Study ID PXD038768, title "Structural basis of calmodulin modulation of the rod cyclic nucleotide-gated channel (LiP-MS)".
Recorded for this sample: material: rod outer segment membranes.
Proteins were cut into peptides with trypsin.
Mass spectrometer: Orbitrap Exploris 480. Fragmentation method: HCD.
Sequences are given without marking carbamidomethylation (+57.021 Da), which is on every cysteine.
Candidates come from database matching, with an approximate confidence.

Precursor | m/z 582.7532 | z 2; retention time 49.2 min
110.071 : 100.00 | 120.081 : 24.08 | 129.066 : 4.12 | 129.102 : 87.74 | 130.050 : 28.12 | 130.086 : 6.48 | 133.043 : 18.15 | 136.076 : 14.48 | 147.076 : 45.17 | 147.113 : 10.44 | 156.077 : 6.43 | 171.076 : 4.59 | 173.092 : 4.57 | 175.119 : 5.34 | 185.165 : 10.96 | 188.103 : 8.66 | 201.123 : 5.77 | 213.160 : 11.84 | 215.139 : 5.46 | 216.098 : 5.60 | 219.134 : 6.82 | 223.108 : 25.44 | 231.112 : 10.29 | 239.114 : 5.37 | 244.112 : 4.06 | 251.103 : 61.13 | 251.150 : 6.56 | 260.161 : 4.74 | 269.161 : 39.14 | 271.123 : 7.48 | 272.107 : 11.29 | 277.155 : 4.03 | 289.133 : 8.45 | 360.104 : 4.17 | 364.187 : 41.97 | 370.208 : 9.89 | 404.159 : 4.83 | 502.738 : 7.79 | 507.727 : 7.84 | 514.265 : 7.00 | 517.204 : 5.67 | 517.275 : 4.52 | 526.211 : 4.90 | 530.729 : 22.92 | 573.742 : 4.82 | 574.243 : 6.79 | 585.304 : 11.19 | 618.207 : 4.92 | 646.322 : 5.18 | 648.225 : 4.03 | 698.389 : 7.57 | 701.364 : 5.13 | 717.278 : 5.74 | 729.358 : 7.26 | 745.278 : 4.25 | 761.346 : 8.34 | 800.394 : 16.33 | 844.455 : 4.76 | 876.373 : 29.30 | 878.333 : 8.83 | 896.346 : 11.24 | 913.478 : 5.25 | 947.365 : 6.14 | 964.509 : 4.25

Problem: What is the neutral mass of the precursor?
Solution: The neutral mass is 1163.492 Da, from (m/z − 1.00728) × 2.

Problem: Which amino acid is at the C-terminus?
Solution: Leucine or isoleucine [L/I].

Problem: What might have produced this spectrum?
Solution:
* CKDDEFTHL, near certain

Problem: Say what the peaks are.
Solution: 110.07 immonium H; 269.16 y2+; 876.37 y7+; 120.08 immonium F; 133.04 a1+; 272.11 b2-NH3+; 896.35 b7+; 370.21 y3+; 878.33 b7-H2O+; 289.13 b2+; 761.35 y6+; 502.74 y8++; 271.12 b2-H2O+; 574.24 precursor-NH3++; 251.15 y2-H2O+; 517.20 b8++; 646.32 y5+; 404.16 b3+; 573.74 precursor-H2O++; 517.28 y4+; 360.10 int(DDE); 648.23 b5+